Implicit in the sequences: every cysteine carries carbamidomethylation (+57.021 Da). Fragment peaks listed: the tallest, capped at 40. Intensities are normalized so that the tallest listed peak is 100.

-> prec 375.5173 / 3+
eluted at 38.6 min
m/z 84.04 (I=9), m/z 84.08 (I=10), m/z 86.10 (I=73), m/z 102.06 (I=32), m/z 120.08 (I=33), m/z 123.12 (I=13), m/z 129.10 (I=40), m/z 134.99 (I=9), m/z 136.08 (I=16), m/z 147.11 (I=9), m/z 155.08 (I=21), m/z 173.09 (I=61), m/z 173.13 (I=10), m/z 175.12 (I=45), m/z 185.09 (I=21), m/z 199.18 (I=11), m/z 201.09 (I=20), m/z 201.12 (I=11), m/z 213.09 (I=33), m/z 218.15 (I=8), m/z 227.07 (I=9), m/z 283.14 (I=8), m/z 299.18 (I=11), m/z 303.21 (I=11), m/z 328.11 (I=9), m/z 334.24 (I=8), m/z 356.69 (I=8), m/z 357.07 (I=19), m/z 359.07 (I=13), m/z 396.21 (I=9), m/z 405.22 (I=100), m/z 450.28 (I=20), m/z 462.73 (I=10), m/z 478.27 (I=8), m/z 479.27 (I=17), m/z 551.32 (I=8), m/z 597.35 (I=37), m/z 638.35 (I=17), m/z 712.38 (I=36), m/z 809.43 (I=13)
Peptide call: AEDPDFFKR
Confidence: 0.99
Mods: none | Formula: C51H73N13O16 | Monoisotopic mass: 1123.5298 Da | Precursor error: +0.2 ppm | Intensity explained: 62% | Bonds covered: 7 of 8 | Taxon: Ectocarpus siliculosus | Order taken from the database: A1-E2
Fragment assignments: Imm-E-H2O 84.04, Imm-K-NH3 84.08, Imm-E 102.06, Imm-F 120.08, a2 173.09, y1 175.12, int. DP-CO 185.09, b2 201.09, int. DP 213.09, y4(2+) 299.18, y2 303.21, int. DPD 328.11, y5(2+) 356.69, y6-H2O(2+) 396.21, y6(2+) 405.22, y3 450.28, y7(2+) 462.73, y4 597.35, y5 712.38, y6 809.43

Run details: Biological source: Ectocarpus siliculosus. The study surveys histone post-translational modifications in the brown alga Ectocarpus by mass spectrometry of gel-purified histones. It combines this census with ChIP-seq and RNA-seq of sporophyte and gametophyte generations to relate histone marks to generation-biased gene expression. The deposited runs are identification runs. Proteolysis was carried out with trypsin. The mass spectrometer used was Q Exactive HF-X, with HCD as the fragmentation method.